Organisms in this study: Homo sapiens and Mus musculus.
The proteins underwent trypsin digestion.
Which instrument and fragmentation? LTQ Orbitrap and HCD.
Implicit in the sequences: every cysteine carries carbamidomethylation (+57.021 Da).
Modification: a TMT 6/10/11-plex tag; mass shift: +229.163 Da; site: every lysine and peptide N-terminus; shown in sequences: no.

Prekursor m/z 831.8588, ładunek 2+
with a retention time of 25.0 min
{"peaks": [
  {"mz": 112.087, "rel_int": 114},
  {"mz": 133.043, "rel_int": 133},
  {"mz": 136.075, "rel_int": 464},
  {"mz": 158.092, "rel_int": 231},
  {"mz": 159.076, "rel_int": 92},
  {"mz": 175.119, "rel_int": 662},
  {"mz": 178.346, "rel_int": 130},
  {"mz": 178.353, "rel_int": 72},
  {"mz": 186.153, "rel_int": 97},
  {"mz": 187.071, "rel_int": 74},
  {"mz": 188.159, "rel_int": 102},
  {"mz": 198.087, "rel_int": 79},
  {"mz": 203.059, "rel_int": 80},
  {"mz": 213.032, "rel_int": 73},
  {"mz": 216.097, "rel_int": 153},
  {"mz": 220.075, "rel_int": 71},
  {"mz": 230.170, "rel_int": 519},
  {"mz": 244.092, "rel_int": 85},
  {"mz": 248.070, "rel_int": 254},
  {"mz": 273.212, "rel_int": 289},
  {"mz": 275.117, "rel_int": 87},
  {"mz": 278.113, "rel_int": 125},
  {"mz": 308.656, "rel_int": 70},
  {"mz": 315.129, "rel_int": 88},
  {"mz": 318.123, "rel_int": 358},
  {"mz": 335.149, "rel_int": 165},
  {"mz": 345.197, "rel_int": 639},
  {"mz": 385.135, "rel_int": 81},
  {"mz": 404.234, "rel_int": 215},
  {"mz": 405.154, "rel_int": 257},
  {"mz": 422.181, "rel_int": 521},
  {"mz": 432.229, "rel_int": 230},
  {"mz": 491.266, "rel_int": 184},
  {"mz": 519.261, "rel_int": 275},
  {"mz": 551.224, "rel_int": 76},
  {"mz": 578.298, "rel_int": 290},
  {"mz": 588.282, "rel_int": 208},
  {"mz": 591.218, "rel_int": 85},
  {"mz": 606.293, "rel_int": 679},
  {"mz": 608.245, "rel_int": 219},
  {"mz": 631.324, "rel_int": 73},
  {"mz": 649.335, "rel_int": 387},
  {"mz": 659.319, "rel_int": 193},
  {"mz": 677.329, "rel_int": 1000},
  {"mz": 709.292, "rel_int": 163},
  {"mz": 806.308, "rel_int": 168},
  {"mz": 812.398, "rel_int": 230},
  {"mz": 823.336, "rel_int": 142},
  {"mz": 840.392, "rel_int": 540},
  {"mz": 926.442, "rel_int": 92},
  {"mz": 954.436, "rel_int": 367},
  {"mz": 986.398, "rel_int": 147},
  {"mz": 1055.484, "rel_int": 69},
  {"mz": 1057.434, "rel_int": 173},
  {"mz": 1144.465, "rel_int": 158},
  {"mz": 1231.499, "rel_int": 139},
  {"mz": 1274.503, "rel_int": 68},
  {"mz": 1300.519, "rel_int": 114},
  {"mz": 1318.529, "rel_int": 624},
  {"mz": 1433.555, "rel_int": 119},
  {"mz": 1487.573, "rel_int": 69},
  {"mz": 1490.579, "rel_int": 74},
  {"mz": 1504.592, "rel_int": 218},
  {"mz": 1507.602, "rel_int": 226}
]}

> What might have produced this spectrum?
DSSSAYNTGESCR, 90%

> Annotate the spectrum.
y1 at 175.119, y2 at 335.149, y3 at 422.181, y4 at 551.224, y5 at 608.245, y6 at 709.292, y7 at 823.336, y8 at 986.398, y9 at 1057.434, y10 at 1144.465, y11 at 1231.499, y12 at 1318.529, b1 at 345.197, b2 at 432.229, b3 at 519.261, b4 at 606.293, b5 at 677.329, b6 at 840.392, b7 at 954.436, b8 at 1055.484, y1-NH3 at 158.092, y2-NH3 at 318.123, y3-NH3 at 405.154, y5-NH3 at 591.218, y7-NH3 at 806.308, y12-H2O at 1300.519, b4-H2O at 588.282, b5-H2O at 659.319, a2 at 404.234, a3 at 491.266, a4 at 578.298, a5 at 649.335, a6 at 812.398, a7 at 926.442, SA internal at 159.076, GE internal at 187.071, NT-H2O internal at 198.087, NT internal at 216.097, SC-CO internal at 220.075, SC internal at 248.070, YN internal at 278.113, imm R-NH3 at 112.087, imm C(cam) at 133.043, imm Y at 136.075, tag ion at 230.170

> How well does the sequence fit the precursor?
Against the calculated m/z of 831.8650, the error is -7.4 ppm.